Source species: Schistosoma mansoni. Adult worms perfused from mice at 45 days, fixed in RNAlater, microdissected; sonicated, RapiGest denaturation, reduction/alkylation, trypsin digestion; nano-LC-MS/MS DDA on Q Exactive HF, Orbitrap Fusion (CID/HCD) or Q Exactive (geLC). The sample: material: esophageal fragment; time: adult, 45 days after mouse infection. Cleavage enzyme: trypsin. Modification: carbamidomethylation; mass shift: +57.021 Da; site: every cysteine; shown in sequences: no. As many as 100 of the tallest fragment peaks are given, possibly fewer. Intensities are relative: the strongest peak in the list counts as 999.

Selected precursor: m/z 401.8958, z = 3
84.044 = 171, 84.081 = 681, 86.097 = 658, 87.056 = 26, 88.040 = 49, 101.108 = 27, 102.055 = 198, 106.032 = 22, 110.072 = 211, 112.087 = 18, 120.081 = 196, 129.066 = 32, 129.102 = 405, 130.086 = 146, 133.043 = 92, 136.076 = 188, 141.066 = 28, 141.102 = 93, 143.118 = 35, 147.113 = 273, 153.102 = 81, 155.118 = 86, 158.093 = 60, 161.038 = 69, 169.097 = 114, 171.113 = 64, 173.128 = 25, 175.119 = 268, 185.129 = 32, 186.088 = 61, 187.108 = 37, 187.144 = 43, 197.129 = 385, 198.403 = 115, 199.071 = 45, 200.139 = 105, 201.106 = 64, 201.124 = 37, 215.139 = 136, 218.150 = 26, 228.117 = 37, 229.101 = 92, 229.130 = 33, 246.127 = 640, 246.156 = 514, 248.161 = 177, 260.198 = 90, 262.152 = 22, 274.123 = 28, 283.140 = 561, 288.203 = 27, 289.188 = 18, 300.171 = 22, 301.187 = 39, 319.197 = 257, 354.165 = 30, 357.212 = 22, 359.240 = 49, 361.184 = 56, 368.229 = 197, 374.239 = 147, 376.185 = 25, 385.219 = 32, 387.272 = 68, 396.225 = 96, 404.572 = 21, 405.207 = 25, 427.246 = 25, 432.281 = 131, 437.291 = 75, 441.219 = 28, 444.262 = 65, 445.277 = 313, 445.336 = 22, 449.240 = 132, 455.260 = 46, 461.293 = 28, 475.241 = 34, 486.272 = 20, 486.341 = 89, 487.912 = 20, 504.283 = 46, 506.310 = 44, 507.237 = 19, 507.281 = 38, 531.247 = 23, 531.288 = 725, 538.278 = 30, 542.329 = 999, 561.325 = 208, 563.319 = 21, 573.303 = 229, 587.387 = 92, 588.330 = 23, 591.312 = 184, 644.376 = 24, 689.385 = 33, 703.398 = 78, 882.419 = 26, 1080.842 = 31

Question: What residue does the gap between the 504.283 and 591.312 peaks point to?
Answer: The spacing of 87.029 matches serine (S), whose residue mass is 87.032.

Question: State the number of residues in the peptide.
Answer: Number of residues: 11.

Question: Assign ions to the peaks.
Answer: 147.11 = y1 | 260.20 = y2 | 374.24 = y3 | 445.28 = y4 | 542.33 = y5 | 504.28 = b4 | 591.31 = b5 | 129.10 = y1-H2O | 130.09 = y1-NH3 | 357.21 = y3-NH3 | 486.27 = b4-H2O | 573.30 = b5-H2O | 101.11 = a1 | 563.32 = a5 | 396.23 = prec-NH3^3+ | 283.14 = PAN internal | 376.19 = FVE internal | 84.04 = Imm-E-H2O | 84.08 = Imm-K-NH3 | 86.10 = Imm-L/I | 87.06 = Imm-N | 102.06 = Imm-E | 120.08 = Imm-F

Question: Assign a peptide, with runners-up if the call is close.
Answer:
* KFVESAPANIK [99%]

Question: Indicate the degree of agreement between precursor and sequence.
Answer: -0.3 ppm, based on a calculated m/z of 401.8959.